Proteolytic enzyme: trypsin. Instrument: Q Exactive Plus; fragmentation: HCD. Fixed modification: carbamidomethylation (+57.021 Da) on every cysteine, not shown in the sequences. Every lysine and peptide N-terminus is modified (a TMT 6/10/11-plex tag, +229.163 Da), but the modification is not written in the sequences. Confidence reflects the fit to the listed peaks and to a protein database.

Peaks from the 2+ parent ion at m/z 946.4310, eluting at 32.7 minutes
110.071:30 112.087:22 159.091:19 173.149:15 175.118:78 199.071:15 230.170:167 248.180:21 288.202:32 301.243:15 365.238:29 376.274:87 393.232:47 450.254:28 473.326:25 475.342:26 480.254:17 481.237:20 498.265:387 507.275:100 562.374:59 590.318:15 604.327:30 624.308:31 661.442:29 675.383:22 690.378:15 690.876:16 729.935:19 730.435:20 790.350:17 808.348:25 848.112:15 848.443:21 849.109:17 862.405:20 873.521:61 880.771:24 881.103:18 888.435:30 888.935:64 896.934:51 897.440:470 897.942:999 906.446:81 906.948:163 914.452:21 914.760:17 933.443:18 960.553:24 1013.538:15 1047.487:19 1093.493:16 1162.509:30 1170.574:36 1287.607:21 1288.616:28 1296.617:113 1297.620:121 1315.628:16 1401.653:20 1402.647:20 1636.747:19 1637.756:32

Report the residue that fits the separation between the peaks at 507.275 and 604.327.
They sit 97.052 apart, and that matches proline (P) (residue mass 97.053).

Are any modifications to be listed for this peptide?
Yes, it carries phosphorylation on S11.

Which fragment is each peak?
175.118 is y1, 498.265 is y4, 393.232 is b1, 450.254 is b2, 507.275 is b3, 604.327 is b4, 1170.574 is b9, 480.254 is y4-H2O, 481.237 is y4-NH3, 624.308 is y6-H3PO4, 1093.493 is y10-H3PO4, 1287.607 is y12-H3PO4, 1401.653 is y14-H3PO4, 1296.617 is b11-H3PO4, 365.238 is a1, 897.440 is parent-H3PO4^2, 112.087 is Imm-R-NH3, 159.091 is Imm-W, 230.170 is whole tag, 897.942 is parent-H3PO4^2 iso1, 1288.616 is y12-H3PO4 iso1, 1297.620 is b11-H3PO4 iso1, 1402.647 is y14-H3PO4 iso1

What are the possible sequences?
YGGPPPGWEGS[Phospho]PPER (99%)

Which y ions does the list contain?
y1 and y4.

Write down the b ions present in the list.
b1, b2, b3, b4 and b9.